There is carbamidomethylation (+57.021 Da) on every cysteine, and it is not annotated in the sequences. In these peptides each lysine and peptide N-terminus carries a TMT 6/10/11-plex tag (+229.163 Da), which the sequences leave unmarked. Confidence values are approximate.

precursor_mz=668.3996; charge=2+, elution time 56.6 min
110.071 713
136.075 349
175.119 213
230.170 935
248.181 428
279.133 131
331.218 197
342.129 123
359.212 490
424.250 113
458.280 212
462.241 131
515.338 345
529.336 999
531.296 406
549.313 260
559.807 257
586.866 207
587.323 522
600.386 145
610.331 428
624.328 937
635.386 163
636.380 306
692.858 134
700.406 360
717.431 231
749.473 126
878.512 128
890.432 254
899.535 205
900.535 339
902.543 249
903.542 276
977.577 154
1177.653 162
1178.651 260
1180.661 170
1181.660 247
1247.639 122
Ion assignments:
ion	m/z
y2 +PY	279.133
y4 +LK	749.473
y5 +E	878.512
y6 +V	977.577
b1 +E	359.212
b2 +V	458.280
b3 +E	587.323
b4 +L	700.406
b5^2 +K	529.336
a1	331.218
immonium Y	136.075
whole tag	230.170
Leading candidate: EVELKPY
How sure: highly likely, 95%
Mods: only the fixed ones
Error: -0.4 ppm
Explained intensity: 37%
Peptide ends: one end was not made by the enzyme
Residues whose order the peaks leave open: P6-Y7

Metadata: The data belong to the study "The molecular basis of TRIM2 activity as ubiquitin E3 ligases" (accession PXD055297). Species listed for the study: Homo sapiens and Mus musculus. Lysis, reduction/alkylation, SP3 trypsin digestion, TMT isobaric labelling, pooling, offline high pH reversed-phase fractionation; nanoLC C18 with DDA on Orbitrap Fusion Lumos, positive mode. Experimental condition: method: TMT isobaric labelling, high pH reversed-phase fractionation, nanoLC-MS/MS DDA; fraction: fraction 10. Proteolysis was carried out with trypsin. How were the ions fragmented? By HCD.